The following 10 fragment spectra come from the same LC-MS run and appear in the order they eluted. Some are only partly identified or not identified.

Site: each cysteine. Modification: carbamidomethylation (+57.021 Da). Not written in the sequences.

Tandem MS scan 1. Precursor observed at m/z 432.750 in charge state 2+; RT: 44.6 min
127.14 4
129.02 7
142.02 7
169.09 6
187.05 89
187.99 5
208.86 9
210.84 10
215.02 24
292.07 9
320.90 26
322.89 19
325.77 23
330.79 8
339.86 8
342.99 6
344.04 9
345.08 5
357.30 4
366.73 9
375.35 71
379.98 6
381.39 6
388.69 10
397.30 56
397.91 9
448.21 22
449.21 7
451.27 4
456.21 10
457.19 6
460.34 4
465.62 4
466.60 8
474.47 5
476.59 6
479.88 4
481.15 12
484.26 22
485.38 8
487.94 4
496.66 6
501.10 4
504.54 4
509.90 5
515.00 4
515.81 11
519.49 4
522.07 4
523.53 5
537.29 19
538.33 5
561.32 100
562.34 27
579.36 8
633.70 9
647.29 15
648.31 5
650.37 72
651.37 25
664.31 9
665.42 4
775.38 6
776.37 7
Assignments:
a(2): 187.05
b(2): 215.02
y(5)^2: 325.77
y(6)^2: 375.35
b(4): 484.26
b(4)+i: 485.38
y(4): 537.29
y(4)+i: 538.33
b(5): 647.29
b(5)+i: 648.31
y(5): 650.37
y(5)+i: 651.37
b(6): 775.38
Peptide: DVLRYKA
Probability correct: 99%
Matched intensity: 41%
Residues whose order the peaks leave open: none

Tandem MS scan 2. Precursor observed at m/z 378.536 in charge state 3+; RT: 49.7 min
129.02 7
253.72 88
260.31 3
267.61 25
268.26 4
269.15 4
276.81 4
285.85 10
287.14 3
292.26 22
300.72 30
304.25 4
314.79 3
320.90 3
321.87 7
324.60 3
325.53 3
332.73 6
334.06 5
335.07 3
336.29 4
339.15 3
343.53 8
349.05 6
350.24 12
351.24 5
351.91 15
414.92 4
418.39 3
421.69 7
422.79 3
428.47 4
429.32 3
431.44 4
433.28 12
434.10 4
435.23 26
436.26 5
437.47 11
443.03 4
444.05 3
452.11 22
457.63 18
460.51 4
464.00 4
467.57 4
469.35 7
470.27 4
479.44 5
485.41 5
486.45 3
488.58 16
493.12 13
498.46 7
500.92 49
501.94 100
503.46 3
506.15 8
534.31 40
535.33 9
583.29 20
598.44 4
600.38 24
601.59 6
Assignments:
y(2): 260.31
b(4)^2: 267.61
y(5)^2: 300.72
y(6)^2: 350.24
b(3): 435.23
b(3)+i: 436.26
y(8)-H2O^2: 500.92
b(8)^2: 501.94
y(4): 503.46
b(4): 534.31
b(4)+i: 535.33
y(5): 600.38
Peptide: DRYVPKDQL
Probability correct: 99%
Matched intensity: 43%
Residues whose order the peaks leave open: D1-Y3, K6-D7

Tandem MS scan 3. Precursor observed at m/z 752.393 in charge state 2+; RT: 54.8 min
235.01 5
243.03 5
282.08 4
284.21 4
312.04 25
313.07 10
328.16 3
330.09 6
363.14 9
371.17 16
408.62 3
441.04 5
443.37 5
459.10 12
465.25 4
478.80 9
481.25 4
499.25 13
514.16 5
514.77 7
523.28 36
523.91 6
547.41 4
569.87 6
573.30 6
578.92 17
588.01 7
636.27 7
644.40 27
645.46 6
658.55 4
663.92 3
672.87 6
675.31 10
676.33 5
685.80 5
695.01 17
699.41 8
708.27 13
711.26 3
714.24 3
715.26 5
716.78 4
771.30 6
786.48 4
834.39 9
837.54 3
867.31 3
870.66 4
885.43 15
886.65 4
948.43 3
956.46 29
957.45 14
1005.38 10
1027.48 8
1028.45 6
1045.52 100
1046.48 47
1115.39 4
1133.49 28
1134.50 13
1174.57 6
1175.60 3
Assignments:
b(3)-H2O: 312.04
b(3): 330.09
y(4): 371.17
b(4)-H2O: 441.04
b(4): 459.10
y(5)-H2O: 481.25
y(5): 499.25
y(10)^2: 523.28
y(11)-H2O^2: 578.92
y(6): 636.27
y(12)^2: 644.40
y(13)^2: 695.01
b(7): 771.30
y(8): 834.39
y(9): 948.43
b(9): 1005.38
y(10)-H2O: 1027.48
y(10): 1045.52
y(10)+i: 1046.48
b(10)-H2O: 1115.39
b(10): 1133.49
b(10)+i: 1134.50
y(11): 1174.57
y(11)+i: 1175.60
Peptide: DTLEPNTPHKPLAA
Probability correct: 99%
Matched intensity: 62%
Residues whose order the peaks leave open: P11-A14

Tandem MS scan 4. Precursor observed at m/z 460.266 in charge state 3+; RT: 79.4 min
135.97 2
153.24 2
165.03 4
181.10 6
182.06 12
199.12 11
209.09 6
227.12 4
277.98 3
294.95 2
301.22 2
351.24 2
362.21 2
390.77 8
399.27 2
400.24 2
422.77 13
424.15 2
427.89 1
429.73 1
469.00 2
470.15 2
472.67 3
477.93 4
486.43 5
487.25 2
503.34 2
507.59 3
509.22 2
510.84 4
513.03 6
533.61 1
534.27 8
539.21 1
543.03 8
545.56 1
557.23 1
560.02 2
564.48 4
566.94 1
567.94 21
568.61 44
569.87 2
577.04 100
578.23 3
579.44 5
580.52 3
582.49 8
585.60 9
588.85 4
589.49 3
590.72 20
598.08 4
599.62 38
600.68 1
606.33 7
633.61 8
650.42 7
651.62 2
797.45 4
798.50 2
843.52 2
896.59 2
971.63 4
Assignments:
y(1): 182.06
a(2): 199.12
b(2)-H2O: 209.09
b(2): 227.12
y(6)^2: 399.27
y(10)^3: 422.77
y(8)^2: 513.03
b(9)^2: 543.03
y(9)-H2O^2: 567.94
y(9)^2: 577.04
y(4): 579.44
y(4)+i: 580.52
b(5): 582.49
b(10)-H2O^2 or b(10)-NH3^2: 590.72
b(10)^2: 599.62
y(10)^2: 633.61
y(5): 650.42
y(6): 797.45
y(6)+i: 798.50
Peptide: [Acetyl]-AIQKVFARQIY
Probability correct: 99%
Matched intensity: 62%
Residues whose order the peaks leave open: K4-V5, R8-Q9

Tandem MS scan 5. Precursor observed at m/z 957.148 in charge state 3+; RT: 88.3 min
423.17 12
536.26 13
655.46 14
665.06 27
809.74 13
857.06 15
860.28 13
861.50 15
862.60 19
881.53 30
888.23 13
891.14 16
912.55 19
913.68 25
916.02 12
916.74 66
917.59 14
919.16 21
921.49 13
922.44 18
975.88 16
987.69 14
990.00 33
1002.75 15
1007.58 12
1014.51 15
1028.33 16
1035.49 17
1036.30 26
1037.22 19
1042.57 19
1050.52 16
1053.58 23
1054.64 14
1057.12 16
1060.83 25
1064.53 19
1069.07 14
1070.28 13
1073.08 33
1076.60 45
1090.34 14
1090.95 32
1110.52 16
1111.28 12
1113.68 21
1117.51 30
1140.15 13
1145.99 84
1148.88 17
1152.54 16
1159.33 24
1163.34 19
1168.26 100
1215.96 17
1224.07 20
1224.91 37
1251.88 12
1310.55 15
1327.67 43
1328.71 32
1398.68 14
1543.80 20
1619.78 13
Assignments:
b(4): 423.17
b(5): 536.26
b(9)-H2O: 921.49
b(9)-NH3: 922.44
b(20)^2: 1028.33
b(10)-H2O: 1035.49
b(10): 1053.58
b(10)+i: 1054.64
y(22)^2: 1110.52
b(22)-H2O^2: 1140.15
b(11): 1152.54
y(24)^2: 1224.07
y(13): 1327.67
y(13)+i: 1328.71
y(14): 1398.68
Peptide: DIGHINTTSNVVGYAPDDKGLEKALNGA
Probability correct: 90%
Matched intensity: 20%
Residues whose order the peaks leave open: D1-H4, T7-N10, V12-Y14, P16-G20, L21-A28

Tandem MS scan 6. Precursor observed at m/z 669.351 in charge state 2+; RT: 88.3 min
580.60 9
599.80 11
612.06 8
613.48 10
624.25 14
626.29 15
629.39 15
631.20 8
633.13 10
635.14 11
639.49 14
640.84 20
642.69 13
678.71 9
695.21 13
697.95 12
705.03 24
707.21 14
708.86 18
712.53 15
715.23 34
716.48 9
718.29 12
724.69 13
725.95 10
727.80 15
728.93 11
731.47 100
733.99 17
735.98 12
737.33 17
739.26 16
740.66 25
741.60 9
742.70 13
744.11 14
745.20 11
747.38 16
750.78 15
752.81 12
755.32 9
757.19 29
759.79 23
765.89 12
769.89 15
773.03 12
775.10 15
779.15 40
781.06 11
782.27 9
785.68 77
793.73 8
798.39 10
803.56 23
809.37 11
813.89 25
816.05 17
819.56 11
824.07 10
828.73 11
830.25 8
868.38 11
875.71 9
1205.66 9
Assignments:
y(5): 626.29
y(6): 739.26
y(7): 868.38
b(10): 1205.66
Peptide: DQLLEIYTKTN
Probability correct: 90%
Matched intensity: 5%
Residues whose order the peaks leave open: D1-L4, Y7-T10

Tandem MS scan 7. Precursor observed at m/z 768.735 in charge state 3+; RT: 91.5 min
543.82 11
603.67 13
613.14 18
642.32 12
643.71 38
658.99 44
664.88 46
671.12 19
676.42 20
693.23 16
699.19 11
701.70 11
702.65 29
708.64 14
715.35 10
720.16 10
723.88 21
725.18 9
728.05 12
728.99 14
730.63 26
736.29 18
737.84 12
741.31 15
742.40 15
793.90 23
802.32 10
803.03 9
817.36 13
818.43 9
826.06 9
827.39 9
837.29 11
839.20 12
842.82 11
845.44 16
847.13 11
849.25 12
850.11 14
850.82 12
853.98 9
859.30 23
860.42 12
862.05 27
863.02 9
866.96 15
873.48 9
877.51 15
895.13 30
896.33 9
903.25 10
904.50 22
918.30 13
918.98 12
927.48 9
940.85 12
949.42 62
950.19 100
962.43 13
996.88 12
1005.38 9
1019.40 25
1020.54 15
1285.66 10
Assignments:
y(11)^2: 643.71
b(7): 817.36
b(7)+i: 818.43
b(15)^2: 862.05
b(8): 904.50
y(17)^2: 949.42
y(8): 962.43
b(9): 1019.40
b(9)+i: 1020.54
y(11): 1285.66
Peptide: DYKPELASDPIIRSHLSSLY
Probability correct: 90%
Matched intensity: 21%
Residues whose order the peaks leave open: D1-K3, P4-A7, P10-I12, R13-H15, L16-Y20

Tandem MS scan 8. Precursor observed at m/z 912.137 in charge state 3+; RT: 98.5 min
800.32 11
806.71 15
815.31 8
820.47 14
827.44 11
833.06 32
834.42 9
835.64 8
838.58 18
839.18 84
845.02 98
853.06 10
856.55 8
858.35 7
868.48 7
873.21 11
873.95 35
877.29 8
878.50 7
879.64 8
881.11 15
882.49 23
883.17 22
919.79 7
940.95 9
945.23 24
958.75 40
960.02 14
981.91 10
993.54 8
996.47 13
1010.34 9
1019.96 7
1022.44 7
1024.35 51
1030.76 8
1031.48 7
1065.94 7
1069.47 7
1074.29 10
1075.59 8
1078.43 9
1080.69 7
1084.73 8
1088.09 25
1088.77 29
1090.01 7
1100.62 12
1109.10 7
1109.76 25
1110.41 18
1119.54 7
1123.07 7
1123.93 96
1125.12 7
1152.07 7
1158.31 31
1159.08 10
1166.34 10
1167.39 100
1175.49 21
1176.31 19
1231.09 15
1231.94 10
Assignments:
b(14)^2: 820.47
b(22)^3: 845.02
y(23)^3: 873.95
b(16)^2: 958.75
y(17)^2: 960.02
b(9)-NH3: 993.54
b(17)^2: 1024.35
b(18)^2: 1088.09
b(19)^2: 1123.93
b(20)-H2O^2: 1158.31
b(20)^2: 1167.39
b(21)^2: 1231.09
Peptide: DRQLFVGPPENTREYIMQASKALA
Probability correct: 90%
Matched intensity: 44%
Residues whose order the peaks leave open: R2-G7, P8-E14, Y15-I16, L23-A24

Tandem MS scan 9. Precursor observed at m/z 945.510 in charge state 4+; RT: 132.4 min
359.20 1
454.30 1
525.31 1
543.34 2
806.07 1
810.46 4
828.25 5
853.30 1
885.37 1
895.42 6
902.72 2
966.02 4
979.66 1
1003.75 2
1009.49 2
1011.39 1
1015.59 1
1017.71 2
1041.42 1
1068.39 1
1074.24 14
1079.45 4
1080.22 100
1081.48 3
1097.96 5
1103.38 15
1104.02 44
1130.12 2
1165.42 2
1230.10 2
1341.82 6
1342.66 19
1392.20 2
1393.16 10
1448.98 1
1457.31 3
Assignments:
b(4): 359.20
b(11)-H2O: 1079.45
b(21)^2 or y(31)^3: 1103.38
y(25)^2: 1341.82
b(26)-H2O^2: 1342.66
Peptide: DEGGIAPDLQTPQEALDLIVEAINKAGYEGKIKIGL
Probability correct: 60%
Lower-ranked matches: none of these (40%)

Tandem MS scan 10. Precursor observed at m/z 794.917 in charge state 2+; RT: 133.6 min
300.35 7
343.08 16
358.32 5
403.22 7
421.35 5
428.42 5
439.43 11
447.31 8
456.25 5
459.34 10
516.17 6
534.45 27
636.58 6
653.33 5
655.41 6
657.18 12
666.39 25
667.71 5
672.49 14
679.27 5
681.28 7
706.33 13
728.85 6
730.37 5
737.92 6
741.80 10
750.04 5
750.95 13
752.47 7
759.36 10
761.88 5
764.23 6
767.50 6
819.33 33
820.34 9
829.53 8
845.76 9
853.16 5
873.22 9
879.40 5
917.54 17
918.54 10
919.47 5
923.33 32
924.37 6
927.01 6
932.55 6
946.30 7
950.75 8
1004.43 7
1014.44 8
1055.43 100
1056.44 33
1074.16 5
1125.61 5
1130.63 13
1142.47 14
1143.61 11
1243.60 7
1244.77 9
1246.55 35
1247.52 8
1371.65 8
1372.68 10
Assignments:
y(3): 343.08
b(4)-H2O: 403.22
y(4): 456.25
b(5)-H2O: 516.17
y(6): 666.39
b(8): 923.33
b(8)+i: 924.37
y(9): 1055.43
y(9)+i: 1056.44
b(11): 1246.55
b(11)+i: 1247.52
Peptide: DASFIPYEPIIPLN
Probability correct: 90%
Matched intensity: 37%
Residues whose order the peaks leave open: D1-I5, P6-E8, P9-I10, P12-N14

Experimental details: In terms of species, the sample is from Schizosaccharomyces pombe OY26. The study compares proteases alternative to trypsin (elastase, AspN, GluC, chymotrypsin, proteinase K), alone or in sequential digestion with trypsin, for protein identification and sequence coverage in fission yeast whole cell lysates. The runs deposited here are replicate digests of one lysate with AspN or GluC. Recorded for this sample: strain: oy26; material: whole cell lysate; extract: in-gel digest with AspN. Cleaved with Asp-N. The mass spectrometer used was LTQ Orbitrap Elite, with CID as the fragmentation method. Low-resolution MS/MS; allow 0.5 m/z on fragment masses.